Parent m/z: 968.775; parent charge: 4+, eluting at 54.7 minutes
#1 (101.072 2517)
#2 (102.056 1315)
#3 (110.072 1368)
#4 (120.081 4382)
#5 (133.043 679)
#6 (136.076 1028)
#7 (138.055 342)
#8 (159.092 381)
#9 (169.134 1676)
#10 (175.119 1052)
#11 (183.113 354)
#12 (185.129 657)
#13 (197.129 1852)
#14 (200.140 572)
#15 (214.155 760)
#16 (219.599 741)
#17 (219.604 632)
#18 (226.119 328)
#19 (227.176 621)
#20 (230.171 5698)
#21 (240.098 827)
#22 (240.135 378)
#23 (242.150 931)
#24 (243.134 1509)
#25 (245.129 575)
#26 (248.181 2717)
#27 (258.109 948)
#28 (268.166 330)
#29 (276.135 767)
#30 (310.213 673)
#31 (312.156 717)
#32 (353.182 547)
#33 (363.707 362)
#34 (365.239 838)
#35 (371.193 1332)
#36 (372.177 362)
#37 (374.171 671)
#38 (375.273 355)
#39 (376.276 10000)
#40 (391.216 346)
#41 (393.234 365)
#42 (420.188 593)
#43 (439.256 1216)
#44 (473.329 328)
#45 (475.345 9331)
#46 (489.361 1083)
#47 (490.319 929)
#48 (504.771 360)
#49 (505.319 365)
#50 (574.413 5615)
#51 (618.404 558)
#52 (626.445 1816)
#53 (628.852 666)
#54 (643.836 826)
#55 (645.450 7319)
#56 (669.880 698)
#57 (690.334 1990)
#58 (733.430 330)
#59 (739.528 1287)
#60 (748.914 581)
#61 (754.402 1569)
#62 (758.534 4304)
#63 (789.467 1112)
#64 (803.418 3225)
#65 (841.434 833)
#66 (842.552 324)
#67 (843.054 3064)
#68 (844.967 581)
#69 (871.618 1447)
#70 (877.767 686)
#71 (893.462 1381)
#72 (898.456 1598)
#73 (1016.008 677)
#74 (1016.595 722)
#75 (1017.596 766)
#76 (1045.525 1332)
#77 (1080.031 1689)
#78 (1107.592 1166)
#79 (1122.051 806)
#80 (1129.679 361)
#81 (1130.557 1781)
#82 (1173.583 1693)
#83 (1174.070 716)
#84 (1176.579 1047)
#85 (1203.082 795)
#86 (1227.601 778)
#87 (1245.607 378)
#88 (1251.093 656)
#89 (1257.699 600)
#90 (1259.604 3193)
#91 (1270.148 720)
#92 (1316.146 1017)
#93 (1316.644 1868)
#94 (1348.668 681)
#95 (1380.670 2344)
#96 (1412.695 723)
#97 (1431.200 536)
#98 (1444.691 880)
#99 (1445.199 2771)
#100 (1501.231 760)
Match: [TMT6plex]-YM[Oxidation]TISGFQIEETIDRETSGNLEQLLLAVVK[TMT6plex] (0.99)
Formula: C166[13C]8H285N39[15N]2O55S
Theoretical neutral mass: 3871.0695 Da
Intensity explained: 64%
Cleavages seen: 19 of 29
Precursor neutral mass: 3871.071 Da
Order taken from the database: M2-I4, I9-E16, G19-N20
Matched peaks:
| m/z | ion |
|---|---|
| 376.276 | y1 |
| 475.345 | y2 |
| 574.413 | y3 |
| 645.450 | y4 |
| 758.534 | y5 |
| 871.618 | y6 |
| 393.234 | b1 |
| 754.402 | b4 |
| 841.434 | b5 |
| 898.456 | b6 |
| 1045.525 | b7 |
| 1173.583 | b8 |
| 1080.031 | b16^2 |
| 1130.557 | b17^2 |
| 1174.070 | b18^2 |
| 1259.604 | b20^2 |
| 1316.146 | b21^2 |
| 1380.670 | b22^2 |
| 1444.691 | b23^2 |
| 1501.231 | b24^2 |
| 1122.051 | b17-17^2 |
| 1251.093 | b20-17^2 |
| 365.239 | a1 |
| 185.129 | internal LA |
| 214.155 | internal QI-28 |
| 227.176 | internal LL |
| 240.098 | internal EQ-18 |
| 242.150 | internal QI |
| 243.134 | internal IE |
| 258.109 | internal EQ |
| 276.135 | internal FQ |
| 353.182 | internal QIE-18 |
| 371.193 | internal QIE |
| 372.177 | internal IEE |
| 420.188 | internal SGFQ |
| 101.072 | imm. Q |
| 102.056 | imm. E |
| 120.081 | imm. F |
| 136.076 | imm. Y |
| 230.171 | whole tag |
| 1316.644 | b21^2 M+1 |
| 1445.199 | b23^2 M+1 |

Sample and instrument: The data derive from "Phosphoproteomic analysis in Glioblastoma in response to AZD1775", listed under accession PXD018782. Sample from Homo sapiens. Proteolytic enzyme: trypsin. Fragmentation method: HCD.